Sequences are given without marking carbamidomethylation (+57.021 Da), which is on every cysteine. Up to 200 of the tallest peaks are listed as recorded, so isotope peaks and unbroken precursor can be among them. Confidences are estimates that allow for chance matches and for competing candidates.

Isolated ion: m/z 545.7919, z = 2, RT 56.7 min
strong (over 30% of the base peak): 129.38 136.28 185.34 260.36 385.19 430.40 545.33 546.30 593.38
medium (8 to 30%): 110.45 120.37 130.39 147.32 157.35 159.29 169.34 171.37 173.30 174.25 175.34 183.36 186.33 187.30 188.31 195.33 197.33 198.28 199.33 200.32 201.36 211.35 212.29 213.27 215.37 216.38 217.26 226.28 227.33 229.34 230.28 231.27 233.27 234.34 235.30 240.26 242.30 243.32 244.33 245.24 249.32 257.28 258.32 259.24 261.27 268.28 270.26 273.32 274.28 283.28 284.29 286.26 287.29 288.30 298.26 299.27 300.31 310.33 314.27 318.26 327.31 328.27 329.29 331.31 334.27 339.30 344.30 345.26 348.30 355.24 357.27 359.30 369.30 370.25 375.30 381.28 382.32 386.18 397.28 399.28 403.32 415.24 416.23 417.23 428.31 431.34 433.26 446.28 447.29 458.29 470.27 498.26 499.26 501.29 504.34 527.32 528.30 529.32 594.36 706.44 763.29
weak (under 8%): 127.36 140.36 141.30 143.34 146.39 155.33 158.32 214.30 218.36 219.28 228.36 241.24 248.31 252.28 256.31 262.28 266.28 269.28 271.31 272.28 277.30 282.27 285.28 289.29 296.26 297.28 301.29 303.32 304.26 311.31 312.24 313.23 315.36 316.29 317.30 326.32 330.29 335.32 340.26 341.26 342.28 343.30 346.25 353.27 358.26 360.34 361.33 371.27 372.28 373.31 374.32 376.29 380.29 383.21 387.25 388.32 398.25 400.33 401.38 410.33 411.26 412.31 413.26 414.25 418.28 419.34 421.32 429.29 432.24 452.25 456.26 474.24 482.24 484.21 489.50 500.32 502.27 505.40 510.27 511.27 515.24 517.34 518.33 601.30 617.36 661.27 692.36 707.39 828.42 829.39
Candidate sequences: {"[Gln->pyro-Glu]-QTGDLYAVLK": "99%"}
Modified residues: cyclisation to pyroglutamate on the N-terminus
Formula: C50H79N11O16
Theoretical neutral mass: 1089.5706 Da
Explained intensity: 16%
Bond coverage: 8 of 9
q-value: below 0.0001
Organism: Escherichia coli
Precursor neutral mass: 1089.569 Da
Labelled peaks:
y1	147.32
y2	260.36
y3	359.30
y4	430.40
y5	593.38
y6	706.44
b2	213.27
b3	270.26
b4	385.19
b5	498.26
a2	185.34
a3 or y2-H2O	242.30
Y immonium	136.28
b4 M+1	386.18
y5 M+1	594.36
y6 M+1	707.39

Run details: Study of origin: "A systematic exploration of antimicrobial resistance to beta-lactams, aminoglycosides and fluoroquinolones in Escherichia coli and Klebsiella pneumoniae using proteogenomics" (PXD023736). The specimen is from Escherichia coli. Digested with trypsin. MS/MS on Orbitrap Fusion Lumos, fragmentation by HCD. Low-resolution MS/MS; allow 0.5 m/z on fragment masses.